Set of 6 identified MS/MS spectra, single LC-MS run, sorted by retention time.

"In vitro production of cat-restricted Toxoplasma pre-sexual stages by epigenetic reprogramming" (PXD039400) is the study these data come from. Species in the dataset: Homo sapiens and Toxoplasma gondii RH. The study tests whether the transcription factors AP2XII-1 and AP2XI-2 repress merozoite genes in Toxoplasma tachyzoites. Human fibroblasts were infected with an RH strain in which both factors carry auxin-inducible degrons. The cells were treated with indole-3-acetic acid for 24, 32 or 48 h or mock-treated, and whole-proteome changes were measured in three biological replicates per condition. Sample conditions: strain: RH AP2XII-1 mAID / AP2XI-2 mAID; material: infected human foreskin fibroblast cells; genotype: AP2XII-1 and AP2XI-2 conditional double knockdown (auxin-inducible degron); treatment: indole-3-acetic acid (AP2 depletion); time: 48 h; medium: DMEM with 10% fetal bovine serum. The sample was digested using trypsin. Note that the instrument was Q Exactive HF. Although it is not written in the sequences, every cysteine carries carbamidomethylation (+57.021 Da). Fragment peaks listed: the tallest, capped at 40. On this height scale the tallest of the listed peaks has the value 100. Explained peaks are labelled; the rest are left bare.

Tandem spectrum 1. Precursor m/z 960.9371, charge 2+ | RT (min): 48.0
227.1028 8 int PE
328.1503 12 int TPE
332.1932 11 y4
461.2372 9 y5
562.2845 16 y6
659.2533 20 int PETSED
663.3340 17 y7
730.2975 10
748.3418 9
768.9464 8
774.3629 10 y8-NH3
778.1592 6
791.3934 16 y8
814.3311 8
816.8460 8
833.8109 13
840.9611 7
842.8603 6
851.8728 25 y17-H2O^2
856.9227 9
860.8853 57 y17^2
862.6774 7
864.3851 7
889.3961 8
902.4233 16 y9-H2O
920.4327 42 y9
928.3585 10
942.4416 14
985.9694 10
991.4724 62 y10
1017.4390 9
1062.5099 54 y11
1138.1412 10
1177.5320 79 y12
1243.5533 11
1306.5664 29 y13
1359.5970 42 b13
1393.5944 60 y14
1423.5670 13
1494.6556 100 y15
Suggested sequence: VTPETSEDAAEQTTEGAGK
Confidence: almost certain
Bonds covered: 13 of 18 | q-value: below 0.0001 | Observed mass: 1919.860 Da

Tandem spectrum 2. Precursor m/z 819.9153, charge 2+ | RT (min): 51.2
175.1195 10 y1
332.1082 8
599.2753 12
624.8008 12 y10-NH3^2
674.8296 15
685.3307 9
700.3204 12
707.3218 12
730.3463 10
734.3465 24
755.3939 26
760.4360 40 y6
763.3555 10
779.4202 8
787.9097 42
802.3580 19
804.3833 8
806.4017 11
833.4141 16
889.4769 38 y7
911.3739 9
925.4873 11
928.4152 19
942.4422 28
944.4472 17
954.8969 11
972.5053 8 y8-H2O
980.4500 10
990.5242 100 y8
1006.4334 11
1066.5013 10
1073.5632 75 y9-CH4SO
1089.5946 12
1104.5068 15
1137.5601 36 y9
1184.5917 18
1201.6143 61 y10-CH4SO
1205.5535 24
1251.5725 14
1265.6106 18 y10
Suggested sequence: LLM[+15.9949]QM[+15.9949]TESELQKR
Confidence: almost certain
Bonds covered: 6 of 12 | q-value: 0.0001 | Observed mass: 1637.816 Da

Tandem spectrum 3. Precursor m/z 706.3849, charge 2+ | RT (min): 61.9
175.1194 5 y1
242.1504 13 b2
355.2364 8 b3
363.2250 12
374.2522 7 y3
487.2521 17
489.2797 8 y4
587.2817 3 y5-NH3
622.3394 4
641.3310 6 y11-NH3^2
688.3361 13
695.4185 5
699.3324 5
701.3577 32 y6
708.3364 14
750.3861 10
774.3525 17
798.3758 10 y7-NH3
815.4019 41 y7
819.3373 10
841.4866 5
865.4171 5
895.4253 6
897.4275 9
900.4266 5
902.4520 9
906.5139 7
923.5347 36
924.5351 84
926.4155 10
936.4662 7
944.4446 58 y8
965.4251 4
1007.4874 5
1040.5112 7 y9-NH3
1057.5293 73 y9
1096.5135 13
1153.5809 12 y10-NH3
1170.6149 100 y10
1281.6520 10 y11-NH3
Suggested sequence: IQLLENPDDAKR
Confidence: almost certain
Bonds covered: 8 of 11 | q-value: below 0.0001 | Observed mass: 1410.755 Da

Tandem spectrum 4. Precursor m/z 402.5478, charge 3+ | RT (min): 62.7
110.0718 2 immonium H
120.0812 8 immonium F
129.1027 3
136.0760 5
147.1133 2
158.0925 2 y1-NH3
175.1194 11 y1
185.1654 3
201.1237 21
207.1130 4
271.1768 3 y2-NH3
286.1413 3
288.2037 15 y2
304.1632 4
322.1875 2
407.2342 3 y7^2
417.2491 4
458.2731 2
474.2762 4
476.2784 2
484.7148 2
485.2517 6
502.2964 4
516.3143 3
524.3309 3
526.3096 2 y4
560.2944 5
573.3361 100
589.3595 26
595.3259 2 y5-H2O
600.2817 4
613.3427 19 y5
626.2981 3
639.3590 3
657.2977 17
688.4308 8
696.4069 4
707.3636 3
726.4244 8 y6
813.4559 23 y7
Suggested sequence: ASSFSLSHTLR
Confidence: almost certain
Bonds covered: 6 of 10 | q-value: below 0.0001 | Observed mass: 1204.622 Da

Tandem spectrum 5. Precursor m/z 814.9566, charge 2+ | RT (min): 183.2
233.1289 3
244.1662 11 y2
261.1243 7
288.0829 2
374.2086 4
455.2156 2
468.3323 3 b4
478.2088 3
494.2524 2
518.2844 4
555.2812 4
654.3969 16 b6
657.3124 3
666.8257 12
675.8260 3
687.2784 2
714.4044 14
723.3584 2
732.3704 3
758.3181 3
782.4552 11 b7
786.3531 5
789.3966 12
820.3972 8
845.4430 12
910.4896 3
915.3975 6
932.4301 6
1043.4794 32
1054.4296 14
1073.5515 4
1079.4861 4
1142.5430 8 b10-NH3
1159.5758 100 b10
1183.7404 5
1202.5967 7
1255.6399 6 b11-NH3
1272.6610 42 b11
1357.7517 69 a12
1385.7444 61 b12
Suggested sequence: RVLVADQFDDLLPK
Confidence: highly likely
Bonds covered: 6 of 13 | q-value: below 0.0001 | Observed mass: 1627.899 Da
Probably mixed in: VWAHYEEQPVEEVMPVLEEK [z=3] - b4 494.2524, y4 518.2844, b5 657.3124, y6 714.4044, b6 786.3531, y7 845.4430, b7 915.3975, y9 1073.5515, y10 1202.5967

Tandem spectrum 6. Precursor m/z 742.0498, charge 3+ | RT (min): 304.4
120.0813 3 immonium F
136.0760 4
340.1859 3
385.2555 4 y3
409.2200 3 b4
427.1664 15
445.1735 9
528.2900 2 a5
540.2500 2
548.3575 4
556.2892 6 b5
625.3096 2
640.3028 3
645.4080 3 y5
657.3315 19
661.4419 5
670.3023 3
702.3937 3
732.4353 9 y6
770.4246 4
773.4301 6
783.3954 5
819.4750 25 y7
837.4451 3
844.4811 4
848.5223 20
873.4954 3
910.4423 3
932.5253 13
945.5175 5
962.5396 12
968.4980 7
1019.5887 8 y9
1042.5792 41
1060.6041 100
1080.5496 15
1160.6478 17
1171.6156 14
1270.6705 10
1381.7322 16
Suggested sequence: SAHLFPSFCGTSLSSFLPLR
Confidence: highly likely
Bonds covered: 7 of 19 | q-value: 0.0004 | Observed mass: 2223.128 Da